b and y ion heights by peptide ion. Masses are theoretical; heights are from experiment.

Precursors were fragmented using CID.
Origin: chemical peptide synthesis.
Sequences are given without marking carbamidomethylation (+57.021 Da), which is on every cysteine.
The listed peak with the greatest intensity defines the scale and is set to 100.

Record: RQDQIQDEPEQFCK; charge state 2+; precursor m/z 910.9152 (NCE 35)
1674.72 | 2.6 [b13] / 1664.72 | 0.6 [y13] / 1536.66 | 2.3 [y12] / 1514.69 | 14.6 [b12] / 1421.64 | 9.6 [y11] / 1367.62 | 18.2 [b11] / 1293.58 | 2.8 [y10] / 1239.56 | 23.0 [b10] / 1180.49 | 3.8 [y9] / 1110.52 | 1.6 [b9] /
1052.44 | 9.7 [y8] / 1013.46 | 74.1 [b8] / 937.41 | 35.8 [y7] / 884.42 | 100.0 [b7] / 837.86 | 3.2 [b13++] / 832.86 | 0.1 [y13++] / 808.37 | 60.2 [y6] / 769.40 | 16.1 [b6] / 768.84 | 0.3 [y12++] / 757.85 | 5.6 [b12++] /
711.32 | 2.5 [y11++] / 711.31 | 2.5 [y5] / 647.29 | 0.2 [y10++] / 641.34 | 10.5 [b5] / 620.28 | 0.8 [b10++] / 582.27 | 10.6 [y4] / 555.76 | 0.3 [b9++] / 528.25 | 7.7 [b4] / 507.24 | 0.5 [b8++] / 469.21 | 0.4 [y7++] /
454.21 | 11.7 [y3] / 400.19 | 21.9 [b3] / 307.14 | 7.6 [y2] / 285.17 | 1.4 [b2]

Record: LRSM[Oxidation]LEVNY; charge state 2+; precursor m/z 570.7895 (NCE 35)
1027.49 | 0.3 [y8] / 959.50 | 35.8 [b8] / 871.39 | 7.7 [y7] / 845.45 | 100.0 [b7] / 784.35 | 0.5 [y6] / 746.39 | 50.0 [b6] / 637.32 | 2.9 [y5] / 617.34 | 17.2 [b5] / 524.24 | 7.5 [y4] / 514.25 | 1.1 [y8++] /
504.26 | 8.4 [b4] / 480.25 | 92.2 [b8++] / 423.23 | 22.2 [b7++] / 395.19 | 18.3 [y3] / 373.70 | 3.7 [b6++] / 357.22 | 1.0 [b3] / 309.18 | 0.1 [b5++] / 296.12 | 41.4 [y2] / 270.19 | 6.2 [b2] / 182.08 | 11.2 [y1]

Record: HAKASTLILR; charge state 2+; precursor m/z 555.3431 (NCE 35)
972.62 | 17.4 [y9] / 935.57 | 14.4 [b9] / 901.58 | 100.0 [y8] / 822.48 | 9.5 [b8] / 773.49 | 69.4 [y7] / 709.40 | 5.3 [b7] / 702.45 | 41.3 [y6] / 615.42 | 7.0 [y5] / 596.32 | 1.0 [b6] / 514.37 | 25.8 [y4] /
495.27 | 6.2 [b5] / 486.81 | 29.0 [y9++] / 468.29 | 8.5 [b9++] / 451.30 | 10.7 [y8++] / 408.24 | 7.4 [b4] / 401.29 | 5.9 [y3] / 387.25 | 2.3 [y7++] / 355.20 | 3.2 [b7++] / 337.20 | 7.1 [b3] / 308.21 | 33.9 [y5++] /
288.20 | 22.4 [y2] / 248.14 | 0.6 [b5++] / 209.10 | 43.7 [b2] / 175.12 | 10.8 [y1]

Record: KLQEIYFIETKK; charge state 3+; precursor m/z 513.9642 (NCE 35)
1265.68 | 2.8 [b10] / 1170.64 | 2.6 [y9] / 1164.63 | 2.8 [b9] / 1041.60 | 1.1 [y8] / 1035.59 | 3.9 [b8] / 928.51 | 12.2 [y7] / 922.50 | 32.7 [b7] / 775.43 | 58.7 [b6] / 765.45 | 50.5 [y6] / 706.40 | 100.0 [y11++] /
697.39 | 4.8 [b11++] / 649.85 | 17.9 [y10++] / 633.34 | 0.9 [b10++] / 618.38 | 62.9 [y5] / 612.37 | 47.8 [b5] / 585.82 | 4.1 [y9++] / 582.82 | 1.3 [b9++] / 521.30 | 2.0 [y8++] / 518.30 | 0.6 [b8++] / 505.30 | 64.1 [y4] /
499.29 | 13.9 [b4] / 464.76 | 21.4 [y7++] / 461.76 | 5.1 [b7++] / 388.22 | 4.7 [b6++] / 383.23 | 25.9 [y6++] / 376.26 | 17.7 [y3] / 370.24 | 1.8 [b3] / 309.69 | 16.5 [y5++] / 306.69 | 0.4 [b5++] / 275.21 | 2.8 [y2] /
253.15 | 1.0 [y4++] / 250.15 | 0.6 [b4++] / 242.19 | 2.7 [b2] / 188.63 | 1.0 [y3++] / 147.11 | 0.8 [y1]

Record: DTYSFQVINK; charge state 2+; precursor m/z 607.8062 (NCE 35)
1068.50 | 18.7 [b9] / 998.53 | 65.6 [y8] / 954.46 | 51.2 [b8] / 841.37 | 40.3 [b7] / 835.47 | 100.0 [y7] / 748.44 | 54.2 [y6] / 742.30 | 22.5 [b6] / 614.25 | 3.7 [b5] / 601.37 | 29.8 [y5] / 550.29 | 5.2 [y9++] /
499.77 | 95.6 [y8++] / 473.31 | 43.6 [y4] / 467.18 | 25.5 [b4] / 418.24 | 0.1 [y7++] / 380.15 | 12.7 [b3] / 374.24 | 53.8 [y3] / 301.19 | 0.1 [y5++] / 261.16 | 54.9 [y2] / 217.08 | 15.7 [b2]

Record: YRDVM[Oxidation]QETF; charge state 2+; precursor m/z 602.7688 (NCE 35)
1041.47 | 0.4 [y8] / 1039.45 | 13.0 [b8] / 938.40 | 31.4 [b7] / 885.37 | 3.1 [y7] / 809.36 | 9.9 [b6] / 770.34 | 0.4 [y6] / 681.30 | 15.2 [b5] / 671.27 | 3.6 [y5] / 534.27 | 5.7 [b4] / 524.24 | 7.2 [y4] /
521.24 | 1.1 [y8++] / 520.23 | 100.0 [b8++] / 469.71 | 8.6 [b7++] / 435.20 | 0.7 [b3] / 405.18 | 1.3 [b6++] / 396.18 | 2.3 [y3] / 341.15 | 0.8 [b5++] / 320.17 | 4.6 [b2] / 267.13 | 14.6 [y2]

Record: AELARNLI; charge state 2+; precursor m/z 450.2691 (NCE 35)
828.49 | 0.1 [y7] / 768.44 | 63.8 [b7] / 699.45 | 90.5 [y6] / 655.35 | 8.6 [b6] / 586.37 | 42.3 [y5] / 541.31 | 9.7 [b5] / 515.33 | 12.3 [y4] / 414.75 | 2.0 [y7++] / 385.21 | 100.0 [b4] / 384.72 | 100.0 [b7++] /
359.23 | 2.5 [y3] / 350.23 | 34.0 [y6++] / 328.18 | 6.5 [b6++] / 314.17 | 14.8 [b3] / 245.19 | 3.3 [y2] / 201.09 | 41.0 [b2] / 132.10 | 6.7 [y1]

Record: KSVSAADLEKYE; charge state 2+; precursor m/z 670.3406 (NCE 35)
1211.58 | 41.6 [y11] / 1192.62 | 4.9 [b11] / 1124.55 | 6.5 [y10] / 1029.56 | 41.9 [b10] / 1025.48 | 12.8 [y9] / 938.45 | 6.0 [y8] / 901.46 | 37.0 [b9] / 867.41 | 8.2 [y7] / 796.37 | 7.5 [y6] / 772.42 | 10.8 [b8] /
681.35 | 10.1 [y5] / 659.34 | 17.4 [b7] / 606.29 | 6.3 [y11++] / 596.81 | 100.0 [b11++] / 568.26 | 7.2 [y4] / 562.78 | 1.1 [y10++] / 544.31 | 5.9 [b6] / 515.28 | 4.7 [b10++] / 513.24 | 1.8 [y9++] / 473.27 | 4.7 [b5] /
469.73 | 0.4 [y8++] / 451.23 | 0.3 [b9++] / 439.22 | 13.7 [y3] / 402.23 | 1.2 [b4] / 330.17 | 0.8 [b7++] / 315.20 | 4.0 [b3] / 311.12 | 19.5 [y2] / 216.13 | 0.8 [b2]

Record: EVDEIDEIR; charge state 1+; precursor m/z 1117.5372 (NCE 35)
988.49 | 20.2 [y8] / 943.43 | 1.1 [b8] / 889.43 | 6.6 [y7] / 830.34 | 3.2 [b7] / 774.40 | 100.0 [y6] / 701.30 | 1.4 [b6] / 645.36 | 21.5 [y5] / 586.27 | 1.7 [b5] / 532.27 | 3.0 [y4] / 473.19 | 2.6 [b4] /
417.25 | 33.4 [y3] / 344.15 | 0.2 [b3]

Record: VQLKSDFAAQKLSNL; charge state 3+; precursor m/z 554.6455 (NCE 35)
1088.57 | 2.4 [b10] / 991.56 | 0.1 [y9] / 960.51 | 3.3 [b9] / 889.48 | 11.9 [b8] / 844.49 | 2.5 [y8] / 818.44 | 5.1 [b7] / 781.93 | 2.7 [y14++] / 773.45 | 17.6 [y7] / 765.92 | 100.0 [b14++] / 717.90 | 13.8 [y13++] /
708.90 | 31.0 [b13++] / 702.41 | 23.6 [y6] / 671.37 | 1.1 [b6] / 665.38 | 17.6 [b12++] / 661.36 | 2.5 [y12++] / 608.84 | 5.5 [b11++] / 597.31 | 0.6 [y11++] / 574.36 | 14.9 [y5] / 544.79 | 13.6 [b10++] / 496.28 | 1.8 [y9++] /
480.76 | 17.9 [b9++] / 469.31 | 1.1 [b4] / 446.26 | 5.1 [y4] / 445.24 | 18.3 [b8++] / 422.75 | 4.0 [y8++] / 409.72 | 3.6 [b7++] / 387.23 | 11.7 [y7++] / 351.71 | 3.9 [y6++] / 341.22 | 3.9 [b3] / 336.19 | 0.4 [b6++] /
333.18 | 3.1 [y3] / 246.14 | 4.9 [y2] / 235.16 | 0.2 [b4++] / 228.13 | 6.3 [b2]

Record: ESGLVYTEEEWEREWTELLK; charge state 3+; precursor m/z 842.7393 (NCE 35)
1647.80 | 0.1 [y12] / 1608.72 | 0.1 [b13] / 1518.76 | 0.1 [y11] / 1452.62 | 0.1 [b12] / 1389.72 | 0.1 [y10] / 1323.57 | 0.1 [b11] / 1199.08 | 1.6 [y19++] / 1137.49 | 0.4 [b10] / 1127.06 | 1.2 [y17++] / 1077.47 | 0.3 [b17++] /
1074.59 | 0.2 [y8] / 1020.98 | 100.0 [y15++] / 1012.95 | 7.6 [b16++] / 1008.45 | 0.1 [b9] / 962.42 | 0.3 [b15++] / 918.49 | 1.0 [y7] / 888.93 | 6.6 [y13++] / 869.38 | 0.4 [b14++] / 824.40 | 4.1 [y12++] / 804.86 | 0.2 [b13++] /
789.45 | 1.4 [y6] / 759.88 | 3.0 [y11++] / 750.37 | 0.5 [b7] / 695.36 | 3.9 [y10++] / 649.32 | 0.9 [b6] / 603.37 | 2.5 [y5] / 602.32 | 2.0 [y9++] / 537.80 | 1.9 [y8++] / 502.32 | 0.6 [y4] / 486.26 | 3.3 [b5] /
395.23 | 0.1 [y6++] / 387.19 | 1.9 [b4] / 373.28 | 0.6 [y3] / 274.10 | 0.4 [b3] / 260.20 | 0.2 [y2]

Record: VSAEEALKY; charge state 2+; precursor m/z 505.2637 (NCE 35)
910.45 | 19.4 [y8] / 828.45 | 100.0 [b8] / 823.42 | 54.6 [y7] / 752.38 | 16.5 [y6] / 700.35 | 89.8 [b7] / 623.34 | 15.0 [y5] / 587.27 | 12.2 [b6] / 516.23 | 4.2 [b5] / 494.30 | 11.3 [y4] / 455.73 | 2.2 [y8++] /
423.26 | 8.6 [y3] / 414.73 | 25.4 [b8++] / 412.21 | 4.5 [y7++] / 387.19 | 6.9 [b4] / 376.69 | 0.2 [y6++] / 312.17 | 0.5 [y5++] / 310.18 | 42.1 [y2] / 258.14 | 0.9 [b3] / 247.65 | 0.1 [y4++] / 187.11 | 13.0 [b2] /
182.08 | 58.9 [y1]

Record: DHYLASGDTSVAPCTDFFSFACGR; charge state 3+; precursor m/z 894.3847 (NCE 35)
1535.64 | 11.3 [y13] / 1464.60 | 56.6 [y12] / 1367.55 | 3.6 [y11] / 1283.56 | 2.3 [y23++] / 1225.51 | 28.1 [b22++] / 1217.54 | 100.0 [b12] / 1215.03 | 26.3 [y22++] / 1146.51 | 21.9 [b11] / 1133.50 | 4.8 [y21++] / 1109.97 | 31.4 [b20++] /
1106.47 | 39.6 [y9] / 1076.96 | 23.0 [y20++] / 1047.44 | 22.3 [b10] / 1036.44 | 35.0 [b19++] / 997.92 | 25.2 [y18++] / 992.92 | 34.5 [b18++] / 991.45 | 35.4 [y8] / 960.41 | 35.1 [b9] / 919.39 | 30.2 [b17++] / 911.90 | 9.1 [y16++] /
859.36 | 45.7 [b8] / 845.85 | 48.5 [b16++] / 844.38 | 48.9 [y7] / 768.32 | 45.3 [y13++] / 744.33 | 22.2 [b7] / 737.82 | 30.8 [b14++] / 697.31 | 43.8 [y6] / 684.28 | 11.8 [y11++] / 657.80 | 25.9 [b13++] / 610.28 | 13.0 [y5] /
609.28 | 37.5 [b12++] / 604.26 | 7.9 [y10++] / 600.28 | 32.2 [b5] / 529.24 | 11.5 [b4] / 524.22 | 17.7 [b10++] / 496.23 | 3.6 [y8++] / 463.21 | 37.0 [y4] / 416.16 | 6.0 [b3]